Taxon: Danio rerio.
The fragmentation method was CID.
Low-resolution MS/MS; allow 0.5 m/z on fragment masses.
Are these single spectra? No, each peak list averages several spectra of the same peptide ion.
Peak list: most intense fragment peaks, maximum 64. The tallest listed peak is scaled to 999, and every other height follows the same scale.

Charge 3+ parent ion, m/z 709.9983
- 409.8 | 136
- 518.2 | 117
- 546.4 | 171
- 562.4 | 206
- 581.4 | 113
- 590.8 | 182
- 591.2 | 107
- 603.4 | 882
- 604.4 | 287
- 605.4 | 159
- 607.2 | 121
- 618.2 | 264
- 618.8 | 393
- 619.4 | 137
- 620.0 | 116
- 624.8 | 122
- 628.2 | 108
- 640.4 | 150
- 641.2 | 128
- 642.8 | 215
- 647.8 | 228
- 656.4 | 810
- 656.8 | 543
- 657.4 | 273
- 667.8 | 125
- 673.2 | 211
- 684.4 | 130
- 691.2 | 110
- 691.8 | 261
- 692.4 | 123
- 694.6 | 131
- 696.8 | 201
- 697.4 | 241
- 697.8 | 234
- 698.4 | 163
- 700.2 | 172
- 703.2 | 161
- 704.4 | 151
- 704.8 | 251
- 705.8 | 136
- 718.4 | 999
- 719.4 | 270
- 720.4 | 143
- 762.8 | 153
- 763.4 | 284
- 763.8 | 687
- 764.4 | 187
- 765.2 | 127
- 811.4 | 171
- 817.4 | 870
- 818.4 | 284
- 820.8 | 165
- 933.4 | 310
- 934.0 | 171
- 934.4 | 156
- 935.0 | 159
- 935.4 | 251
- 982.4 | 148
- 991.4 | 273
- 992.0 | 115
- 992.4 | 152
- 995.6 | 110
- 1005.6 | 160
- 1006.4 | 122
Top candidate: VYFVHEGYQGMVDGGDNIK (confidence 99%)
Calculated mass: 2126.9731 Da; Explained intensity: 43%; Order taken from the database: V1-Y2, F3-Y8, G15-I18
Fragment assignments: y5 546.4; b9++ 562.4; b10++ 590.8; y6 603.4; y6 isotope 604.4; b11++ 656.4; y7 718.4; y7 isotope 719.4; b13++ 763.8; y8 817.4; y8 isotope 818.4; y17++ 933.4; b18++ 991.4; b8 995.6; y10 1005.6; y10 isotope 1006.4